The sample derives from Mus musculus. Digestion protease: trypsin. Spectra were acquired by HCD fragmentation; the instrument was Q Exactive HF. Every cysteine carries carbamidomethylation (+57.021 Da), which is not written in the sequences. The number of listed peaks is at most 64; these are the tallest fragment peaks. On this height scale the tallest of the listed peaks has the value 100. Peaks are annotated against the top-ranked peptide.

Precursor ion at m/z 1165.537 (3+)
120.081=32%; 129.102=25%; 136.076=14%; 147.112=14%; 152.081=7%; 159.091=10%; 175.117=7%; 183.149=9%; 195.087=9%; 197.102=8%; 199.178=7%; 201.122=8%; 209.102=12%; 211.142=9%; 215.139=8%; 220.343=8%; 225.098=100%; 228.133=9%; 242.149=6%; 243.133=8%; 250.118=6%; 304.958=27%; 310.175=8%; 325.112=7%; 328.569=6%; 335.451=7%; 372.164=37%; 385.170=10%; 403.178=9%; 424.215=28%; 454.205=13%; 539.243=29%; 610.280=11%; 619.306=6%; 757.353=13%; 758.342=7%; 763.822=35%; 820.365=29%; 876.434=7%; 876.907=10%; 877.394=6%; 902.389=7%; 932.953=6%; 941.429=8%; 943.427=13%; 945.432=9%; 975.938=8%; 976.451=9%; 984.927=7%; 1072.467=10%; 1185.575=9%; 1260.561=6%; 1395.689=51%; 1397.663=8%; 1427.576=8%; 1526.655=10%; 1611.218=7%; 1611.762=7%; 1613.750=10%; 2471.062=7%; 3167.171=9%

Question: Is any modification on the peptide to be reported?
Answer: Yes, record deamidation on N26.

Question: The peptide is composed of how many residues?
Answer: 29 residues in total.

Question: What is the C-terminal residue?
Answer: Lysine (K)

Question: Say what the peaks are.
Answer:
| m/z | ion |
|---|---|
| 147.112 | y1 +K |
| 310.175 | y2 +Y |
| 424.215 | y3 +N |
| 539.243 | y4 +N[Deamidated] |
| 610.280 | y5 +A |
| 757.353 | y6 +F |
| 943.427 | y7 +W |
| 1072.467 | y8 +E |
| 1395.689 | y11 +PLL |
| 1613.750 | y13 +SM |
| 225.098 | b2 +SH |
| 372.164 | b3 +F |
| 1526.655 | b13 |
| 763.822 | b13^2 |
| 820.365 | b14^2 +L |
| 876.907 | b15^2 +I |
| 941.429 | b16^2 +E |
| 129.102 | y1-18 |
| 975.938 | b17-18^2 |
| 197.102 | a2 |
| 183.149 | internal PL-28 |
| 211.142 | internal PL |
| 215.139 | internal EL-28 |
| 243.133 | internal EL |
| 120.081 | immonium F |
| 136.076 | immonium Y |
| 159.091 | immonium W |

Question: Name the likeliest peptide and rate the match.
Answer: SHFTDKETGQEHELIESMPLLEWFAN[Deamidated]NYK [0.95]

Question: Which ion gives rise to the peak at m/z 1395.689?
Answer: What appears at m/z 1395.689 is y11, namely the last 11 residues (PLLEWFANNYK), charge 1+.

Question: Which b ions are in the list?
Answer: b2, b3, b13, b14, b15 and b16.

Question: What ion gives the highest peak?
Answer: Assignment for m/z 225.098: b2, i.e. the first 2 residues (SH), charge 1+.

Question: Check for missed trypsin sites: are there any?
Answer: 1 left uncut: after K6.